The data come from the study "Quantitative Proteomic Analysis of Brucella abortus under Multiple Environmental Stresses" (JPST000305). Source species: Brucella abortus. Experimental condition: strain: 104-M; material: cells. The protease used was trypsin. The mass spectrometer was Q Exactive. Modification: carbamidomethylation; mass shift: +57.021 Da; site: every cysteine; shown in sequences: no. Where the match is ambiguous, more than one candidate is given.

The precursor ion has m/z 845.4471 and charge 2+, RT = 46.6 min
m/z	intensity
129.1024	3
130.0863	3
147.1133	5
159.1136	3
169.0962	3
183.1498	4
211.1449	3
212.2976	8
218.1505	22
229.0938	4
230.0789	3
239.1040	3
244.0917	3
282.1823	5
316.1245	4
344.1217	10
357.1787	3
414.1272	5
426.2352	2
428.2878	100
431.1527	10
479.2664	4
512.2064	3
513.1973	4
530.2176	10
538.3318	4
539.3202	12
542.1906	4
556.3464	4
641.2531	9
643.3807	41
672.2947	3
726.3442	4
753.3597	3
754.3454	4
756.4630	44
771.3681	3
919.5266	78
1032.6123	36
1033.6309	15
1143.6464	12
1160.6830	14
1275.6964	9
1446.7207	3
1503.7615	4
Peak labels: 147.1133 [y1]; 218.1505 [y2]; 428.2878 [y4]; 556.3464 [y5]; 643.3807 [y6]; 756.4630 [y7]; 919.5266 [y8]; 1032.6123 [y9]; 1275.6964 [y11]; 530.2176 [b6]; 771.3681 [b8]; 129.1024 [y1-H2O]; 130.0863 [y1-NH3]; 539.3202 [y5-NH3]; 1143.6464 [y10-NH3]; 169.0962 [b2-H2O]; 512.2064 [b6-H2O]; 513.1973 [b6-NH3]; 641.2531 [b7-NH3]; 753.3597 [b8-H2O]; 754.3454 [b8-NH3]; 159.1136 [a2]; 183.1498 [internal PL-CO]; 211.1449 [internal PL]; 229.0938 [internal GGN]; 230.0789 [internal ND]; 244.0917 [internal DQ]; 282.1823 [internal PLA]; 316.1245 [internal SGGN]; 344.1217 [internal GGND]; 357.1787 [internal DQL]; 426.2352 [internal LSQP]
Sequence: VSGGNDQLYLSQPLAK
ID confidence: 99%
Error: +3.7 ppm
Intensity explained: 85%
Cleavages seen: 10 of 15
Residues whose order the peaks leave open: V1-N5, P13-L14